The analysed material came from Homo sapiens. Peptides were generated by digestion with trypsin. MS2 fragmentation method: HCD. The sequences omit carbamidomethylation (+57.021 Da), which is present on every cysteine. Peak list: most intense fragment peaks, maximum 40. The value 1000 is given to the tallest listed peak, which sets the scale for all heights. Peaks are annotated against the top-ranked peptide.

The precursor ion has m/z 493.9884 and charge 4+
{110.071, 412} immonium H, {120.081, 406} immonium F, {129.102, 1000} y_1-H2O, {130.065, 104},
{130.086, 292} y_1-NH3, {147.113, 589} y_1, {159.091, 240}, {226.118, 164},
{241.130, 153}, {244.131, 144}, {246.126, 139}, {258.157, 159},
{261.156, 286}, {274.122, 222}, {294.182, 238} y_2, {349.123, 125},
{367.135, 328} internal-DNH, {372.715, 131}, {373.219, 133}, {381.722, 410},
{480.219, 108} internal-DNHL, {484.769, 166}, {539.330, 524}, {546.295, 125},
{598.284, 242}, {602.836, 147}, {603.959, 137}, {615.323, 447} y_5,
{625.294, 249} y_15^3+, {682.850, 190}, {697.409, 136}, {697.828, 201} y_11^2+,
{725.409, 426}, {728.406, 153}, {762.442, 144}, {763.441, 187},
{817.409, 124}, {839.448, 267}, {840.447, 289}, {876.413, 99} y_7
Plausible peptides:
- VDNHLFNKENM[Oxidation]PSHFK (90%)
Modified residues: oxidation on M11 | Calculated monoisotopic mass: 1971.9261 Da | Error: -0.8 ppm | Cleavages seen: 6 of 15 | Measured neutral mass: 1971.924 Da | Stretches of unproven order: D2-L5, F6-E9, N10-M11, P12-H14